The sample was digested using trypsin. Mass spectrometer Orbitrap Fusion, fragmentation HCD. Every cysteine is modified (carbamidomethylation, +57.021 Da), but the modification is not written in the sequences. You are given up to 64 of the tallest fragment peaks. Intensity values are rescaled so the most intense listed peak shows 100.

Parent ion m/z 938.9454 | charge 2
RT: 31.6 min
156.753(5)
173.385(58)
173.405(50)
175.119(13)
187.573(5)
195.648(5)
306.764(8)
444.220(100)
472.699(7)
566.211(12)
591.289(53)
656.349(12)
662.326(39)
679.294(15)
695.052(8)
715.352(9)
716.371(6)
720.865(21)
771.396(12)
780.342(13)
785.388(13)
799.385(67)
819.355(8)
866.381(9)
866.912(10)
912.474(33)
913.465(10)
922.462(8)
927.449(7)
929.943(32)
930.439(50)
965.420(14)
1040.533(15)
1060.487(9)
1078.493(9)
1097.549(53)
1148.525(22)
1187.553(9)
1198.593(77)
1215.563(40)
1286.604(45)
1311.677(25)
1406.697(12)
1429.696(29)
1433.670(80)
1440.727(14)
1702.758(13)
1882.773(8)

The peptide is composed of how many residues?
A total of 17 residues.

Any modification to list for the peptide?
No, there is none to report.

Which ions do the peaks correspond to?
175.119 (y1) | 444.220 (y4) | 566.211 (b5) | 591.289 (y5) | 656.349 (y12++) | 662.326 (y6) | 679.294 (b6) | 720.865 (y13++) | 780.342 (b7) | 785.388 (y14++) | 799.385 (y7) | 819.355 (b8-H2O) | 866.912 (y15++) | 912.474 (y8) | 929.943 (p-H2O++) | 930.439 (p-NH3++) | 965.420 (b9) | 1040.533 (y9) | 1060.487 (b10-H2O) | 1097.549 (y10) | 1198.593 (y11) | 1215.563 (b11) | 1286.604 (b12) | 1311.677 (y12) | 1433.670 (b13) | 1440.727 (y13) | 1702.758 (b16)

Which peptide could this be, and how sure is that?
SGYEELTGQLHAFPGDR
Posterior probability: 0.99

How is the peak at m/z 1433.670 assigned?
That's b13 at m/z 1433.670, in other words the first 13 residues (SGYEELTGQLHAF), charge 1+.

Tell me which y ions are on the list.
y1, y4, y5, y6, y7, y8, y9, y10, y11, y12, y13, y14 and y15.

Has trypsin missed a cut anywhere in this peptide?
No missed cleavages.

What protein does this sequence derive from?
6,7-dimethyl-8-ribityllumazine synthase (ribH, A0A0D8FVQ7), residues 14 to 30.